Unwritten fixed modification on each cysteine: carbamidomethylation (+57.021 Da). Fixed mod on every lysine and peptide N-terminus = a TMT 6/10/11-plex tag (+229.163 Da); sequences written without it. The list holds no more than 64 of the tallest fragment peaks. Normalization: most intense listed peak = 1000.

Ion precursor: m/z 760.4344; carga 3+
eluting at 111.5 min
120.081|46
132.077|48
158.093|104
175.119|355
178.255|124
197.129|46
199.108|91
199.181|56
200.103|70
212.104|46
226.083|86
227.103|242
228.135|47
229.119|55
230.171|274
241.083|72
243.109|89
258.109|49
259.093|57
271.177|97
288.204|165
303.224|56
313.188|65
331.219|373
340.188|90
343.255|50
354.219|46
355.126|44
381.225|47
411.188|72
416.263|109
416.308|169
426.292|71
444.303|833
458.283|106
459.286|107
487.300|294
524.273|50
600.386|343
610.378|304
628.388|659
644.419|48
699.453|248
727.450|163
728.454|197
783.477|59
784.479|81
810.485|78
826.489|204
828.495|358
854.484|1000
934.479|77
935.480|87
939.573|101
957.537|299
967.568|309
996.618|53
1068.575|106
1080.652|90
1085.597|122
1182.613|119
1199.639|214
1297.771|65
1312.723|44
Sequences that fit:
  TIPSPELLNQEEVLAQLR [0.99]
Calculated monoisotopic mass: 2278.2736 Da | Mass error: +3.4 ppm | Matched intensity: 84% | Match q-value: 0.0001 | Organism: Desulfitobacterium hafniense | Measured neutral mass: 2278.281 Da | Stretches of unproven order: P3-S4, P5-E6
Ion assignments: y1-NH3 at 158.09, y1 at 175.12, int(PE-CO) at 199.11, int(AQ) at 200.10, int(PE) at 227.10, int(LN) at 228.14, int(EV) at 229.12, tag ion at 230.17, int(EE-H2O) at 241.08, int(NQ) at 243.11, int(QE) at 258.11, int(EE) at 259.09, y2-NH3 at 271.18, y2 at 288.20, a1 at 303.22, int(LAQ) at 313.19, b1 at 331.22, int(PEL) at 340.19, int(PSPE) at 411.19, y3 at 416.26, a2 at 416.31, b2-H2O at 426.29, b2 at 444.30, y4 at 487.30, int(PSPEL) at 524.27, y5 at 600.39, b4-H2O at 610.38, b4 at 628.39, y6 at 699.45, y7-H2O at 810.49, a6 at 826.49, y7 at 828.50, b6 at 854.48, a7 at 939.57, y8 at 957.54, b7 at 967.57, y9-NH3 at 1068.58, b8 at 1080.65, y9 at 1085.60, y10-NH3 at 1182.61, y10 at 1199.64, y11 at 1312.72

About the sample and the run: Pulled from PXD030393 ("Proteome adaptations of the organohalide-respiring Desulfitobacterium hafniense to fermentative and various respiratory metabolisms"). The sample comes from Desulfitobacterium hafniense DCB-2. Experimental condition: strain: DCB-2; material: cells; extract: OFF-Gel peptide fraction; fraction: 01. Enzyme: trypsin. Acquired on Orbitrap Fusion Lumos with HCD.